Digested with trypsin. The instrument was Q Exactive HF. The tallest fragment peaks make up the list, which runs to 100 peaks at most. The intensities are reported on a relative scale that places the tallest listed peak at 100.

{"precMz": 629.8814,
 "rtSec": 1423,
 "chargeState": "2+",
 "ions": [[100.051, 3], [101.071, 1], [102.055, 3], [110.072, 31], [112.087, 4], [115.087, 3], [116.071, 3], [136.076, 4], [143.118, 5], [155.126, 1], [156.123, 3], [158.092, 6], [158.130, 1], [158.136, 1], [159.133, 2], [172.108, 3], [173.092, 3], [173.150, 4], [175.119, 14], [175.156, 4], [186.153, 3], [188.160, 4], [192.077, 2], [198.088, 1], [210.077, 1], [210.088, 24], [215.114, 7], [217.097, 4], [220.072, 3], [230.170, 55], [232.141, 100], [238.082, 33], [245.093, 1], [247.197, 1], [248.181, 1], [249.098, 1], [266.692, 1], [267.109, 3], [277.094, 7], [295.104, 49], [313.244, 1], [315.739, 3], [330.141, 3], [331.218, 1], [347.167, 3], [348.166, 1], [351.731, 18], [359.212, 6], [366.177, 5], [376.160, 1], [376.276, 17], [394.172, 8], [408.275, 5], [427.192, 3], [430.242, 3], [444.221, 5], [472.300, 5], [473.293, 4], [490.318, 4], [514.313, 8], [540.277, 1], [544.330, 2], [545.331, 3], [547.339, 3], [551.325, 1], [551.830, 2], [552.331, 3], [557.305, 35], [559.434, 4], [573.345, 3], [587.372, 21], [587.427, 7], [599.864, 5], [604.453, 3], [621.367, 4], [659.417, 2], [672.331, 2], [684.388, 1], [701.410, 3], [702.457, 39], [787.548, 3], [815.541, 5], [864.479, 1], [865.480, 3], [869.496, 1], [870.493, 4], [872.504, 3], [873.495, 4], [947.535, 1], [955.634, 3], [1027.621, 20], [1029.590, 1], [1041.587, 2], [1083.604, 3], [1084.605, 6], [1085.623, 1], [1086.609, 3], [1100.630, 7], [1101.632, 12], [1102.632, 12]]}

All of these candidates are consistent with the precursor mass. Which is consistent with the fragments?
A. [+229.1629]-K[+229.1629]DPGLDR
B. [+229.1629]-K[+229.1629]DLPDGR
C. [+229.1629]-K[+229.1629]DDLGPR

Answer: B, [+229.1629]-K[+229.1629]DLPDGR. The number of matched b and y ions is 5 for A, 11 for B and 5 for C.

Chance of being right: 99%
Peak labels: 112.09 -> imm. R-NH3; 158.09 -> y(1)-NH3; 175.12 -> y(1); 215.11 -> y(2)-NH3; 230.17 -> intact tag; 232.14 -> y(2); 330.14 -> y(3)-NH3; 347.17 -> y(3); 427.19 -> y(4)-NH3; 444.22 -> y(4); 514.31 -> b(5)++; 540.28 -> y(5)-NH3; 557.31 -> y(5); 559.43 -> a(1); 587.43 -> b(1); 621.37 -> parent-NH3++; 672.33 -> y(6); 702.46 -> b(2); 787.55 -> a(3); 815.54 -> b(3); 1027.62 -> b(5)